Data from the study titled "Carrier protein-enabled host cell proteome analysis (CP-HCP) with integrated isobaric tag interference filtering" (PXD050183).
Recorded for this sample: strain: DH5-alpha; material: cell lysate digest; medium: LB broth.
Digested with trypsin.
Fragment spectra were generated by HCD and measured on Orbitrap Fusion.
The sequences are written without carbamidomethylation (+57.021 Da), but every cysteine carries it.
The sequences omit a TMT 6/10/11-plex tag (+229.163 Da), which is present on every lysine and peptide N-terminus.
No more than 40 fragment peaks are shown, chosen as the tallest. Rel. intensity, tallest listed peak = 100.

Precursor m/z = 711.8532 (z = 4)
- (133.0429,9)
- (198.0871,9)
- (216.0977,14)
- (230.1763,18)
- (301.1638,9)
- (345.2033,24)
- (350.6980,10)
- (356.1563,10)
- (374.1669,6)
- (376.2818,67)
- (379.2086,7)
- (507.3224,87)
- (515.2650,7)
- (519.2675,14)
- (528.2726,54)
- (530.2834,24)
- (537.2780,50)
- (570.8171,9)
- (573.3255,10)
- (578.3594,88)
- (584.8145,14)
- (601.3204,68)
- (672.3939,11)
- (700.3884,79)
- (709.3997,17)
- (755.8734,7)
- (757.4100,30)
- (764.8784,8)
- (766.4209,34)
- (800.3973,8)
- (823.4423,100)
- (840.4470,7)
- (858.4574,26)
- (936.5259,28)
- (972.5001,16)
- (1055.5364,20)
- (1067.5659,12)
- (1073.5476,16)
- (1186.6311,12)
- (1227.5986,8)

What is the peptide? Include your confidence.
1) N(deam)GQAVGTNTIGSSEACMLGGMAMK (prob. 0.95)

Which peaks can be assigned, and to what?
823.4423  y6
578.3594  y3
507.3224  y2
700.3884  b5
601.3204  b4
376.2818  y1
766.4209  y5
757.4100  b6
936.5259  y7
858.4574  b7
345.2033  b1
530.2834  b3
1055.5364  b9-H2O
709.3997  y4
972.5001  b8
1073.5476  b9
216.0977  int TN
1186.6311  b10
1067.5659  y8
672.3939  a5
573.3255  a4
198.0871  int TN-H2O
133.0429  Imm-C(cam)
1227.5986  y9
840.4470  b7-H2O
374.1669  int GTNT

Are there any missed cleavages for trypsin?
The peptide contains none.

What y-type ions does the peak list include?
y1, y2, y3, y4, y5, y6, y7, y8 and y9.

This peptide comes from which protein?
Glutamate decarboxylase alpha (gadA, P58228), residues 115 to 138; number of other genes with the same peptide: 1.